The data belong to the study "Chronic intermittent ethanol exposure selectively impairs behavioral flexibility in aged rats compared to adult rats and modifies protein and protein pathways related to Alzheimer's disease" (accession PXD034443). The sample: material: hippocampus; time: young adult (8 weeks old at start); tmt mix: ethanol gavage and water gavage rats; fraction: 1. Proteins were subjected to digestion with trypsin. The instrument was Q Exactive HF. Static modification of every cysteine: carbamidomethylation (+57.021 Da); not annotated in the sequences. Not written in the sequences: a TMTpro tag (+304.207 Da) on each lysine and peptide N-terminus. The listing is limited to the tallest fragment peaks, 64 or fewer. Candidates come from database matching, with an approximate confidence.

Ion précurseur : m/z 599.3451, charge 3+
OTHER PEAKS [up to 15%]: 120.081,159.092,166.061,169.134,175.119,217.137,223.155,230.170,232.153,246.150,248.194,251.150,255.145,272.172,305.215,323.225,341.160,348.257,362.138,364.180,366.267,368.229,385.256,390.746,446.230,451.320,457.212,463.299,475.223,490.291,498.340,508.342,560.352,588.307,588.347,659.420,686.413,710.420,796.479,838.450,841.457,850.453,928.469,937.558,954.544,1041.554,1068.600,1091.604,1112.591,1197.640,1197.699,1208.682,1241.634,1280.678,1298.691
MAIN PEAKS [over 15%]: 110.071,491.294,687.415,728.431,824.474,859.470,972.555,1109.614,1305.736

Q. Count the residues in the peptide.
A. 12 amino acid residues.

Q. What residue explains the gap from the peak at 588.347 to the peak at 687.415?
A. A difference of 99.068 is observed; it matches valine (V), residue mass 99.068.

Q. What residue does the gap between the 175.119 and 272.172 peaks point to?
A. The residue mass of proline (P) is 97.053, which matches the gap of 97.053.

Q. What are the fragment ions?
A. imm(H) (110.071), imm(W) (159.092), y1 (175.119), int(HL-CO) (223.155), int(HL) (251.150), y2-NH3 (255.145), y2 (272.172), cleaved tag (305.215), int(MET) (362.138), y3-NH3 (368.229), y3 (385.256), a1 (463.299), int(LMET) (475.223), b1 (491.294), y4 (498.340), a2 (560.352), b2 (588.347), a3 (659.420), b3 (687.415), y6-H2O (710.420), y6 (728.431), a4 (796.479), b4 (824.474), y7-H2O (841.457), y7 (859.470), b5 (937.558), y8-H2O (954.544), y8 (972.555), b6 (1068.600), y9-H2O (1091.604), y9 (1109.614), b7 (1197.640), y10 (1208.682), b8-H2O (1280.678), b8 (1298.691), y11 (1305.736)

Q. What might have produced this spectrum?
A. {"WPVHLMETLLPR": "99%"}

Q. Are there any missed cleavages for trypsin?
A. None were missed.